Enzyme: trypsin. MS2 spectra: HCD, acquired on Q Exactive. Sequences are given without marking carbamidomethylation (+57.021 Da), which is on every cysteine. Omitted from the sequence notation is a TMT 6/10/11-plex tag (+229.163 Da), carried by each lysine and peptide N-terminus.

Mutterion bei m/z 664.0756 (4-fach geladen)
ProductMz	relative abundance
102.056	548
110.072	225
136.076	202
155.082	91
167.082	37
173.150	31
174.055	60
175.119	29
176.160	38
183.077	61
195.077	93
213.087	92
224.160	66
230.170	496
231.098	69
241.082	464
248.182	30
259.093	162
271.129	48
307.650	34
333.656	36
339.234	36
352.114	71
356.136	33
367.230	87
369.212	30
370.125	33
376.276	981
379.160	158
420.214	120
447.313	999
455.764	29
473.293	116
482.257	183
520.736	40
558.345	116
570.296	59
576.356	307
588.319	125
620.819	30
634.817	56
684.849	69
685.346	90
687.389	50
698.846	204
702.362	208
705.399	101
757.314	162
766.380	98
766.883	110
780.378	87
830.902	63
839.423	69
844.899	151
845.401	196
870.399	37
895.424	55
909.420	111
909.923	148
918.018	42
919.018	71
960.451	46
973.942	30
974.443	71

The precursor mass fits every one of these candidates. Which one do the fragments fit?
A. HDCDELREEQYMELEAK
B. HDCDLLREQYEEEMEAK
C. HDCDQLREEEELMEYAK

Candidate B, HDCDLLREQYEEEMEAK.

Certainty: secure, 99%
Peak assignments: y1+ = 376.276, y2+ = 447.313, y2++ = 224.160, y3+ = 576.356, b1+ = 367.230, b2+ = 482.257, b4+ = 757.314, b4++ = 379.160, b5+ = 870.399, b7++ = 570.296, b8++ = 634.817, b9++ = 698.846, b10++ = 780.378, b11++ = 844.899, b12++ = 909.420, b13++ = 973.942, y3-H2O+ = 558.345, a1+ = 339.234, int EE-CO = 231.098, int EE-H2O = 241.082, int EE = 259.093, Imm-E = 102.056, Imm-H = 110.072, Imm-Y = 136.076, whole tag = 230.170, b11++ iso1 = 845.401, b12++ iso1 = 909.923